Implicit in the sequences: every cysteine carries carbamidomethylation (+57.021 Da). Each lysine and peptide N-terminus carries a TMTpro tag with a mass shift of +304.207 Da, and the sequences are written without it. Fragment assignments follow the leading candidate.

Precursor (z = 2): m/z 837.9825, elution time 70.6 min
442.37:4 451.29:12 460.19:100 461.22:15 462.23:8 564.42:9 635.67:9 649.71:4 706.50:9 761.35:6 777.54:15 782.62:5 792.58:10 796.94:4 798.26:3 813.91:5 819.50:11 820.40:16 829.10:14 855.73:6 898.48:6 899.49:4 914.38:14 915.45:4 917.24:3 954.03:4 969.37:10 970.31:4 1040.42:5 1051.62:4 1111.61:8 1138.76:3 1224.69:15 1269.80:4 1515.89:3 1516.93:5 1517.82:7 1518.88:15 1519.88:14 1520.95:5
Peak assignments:
y1 451.29
y2 564.42
y4 706.50
y5 777.54
y7 1051.62
y8 1138.76
y9 1269.80
y9++ 635.67
b4 761.35
b5 898.48
b6 969.37
b7 1040.42
b8 1111.61
b9 1224.69
prec-H2O++ 829.10
b5 iso1 899.49
b6 iso1 970.31
Peptide call: TMSHHAAALK, confident
Modifications: only the fixed ones
Molecular formula: C61[13C]14H125N17[15N]4O19S
Mass error: -1.7 ppm
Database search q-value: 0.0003
Species: Homo sapiens

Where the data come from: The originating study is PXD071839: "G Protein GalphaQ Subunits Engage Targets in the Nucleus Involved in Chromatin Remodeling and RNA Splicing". Taxon: Homo sapiens. The enzyme used for digestion was trypsin. Recorded with CID fragmentation (instrument: Orbitrap Fusion). Fragment masses are of low resolution, good to about 0.5 m/z.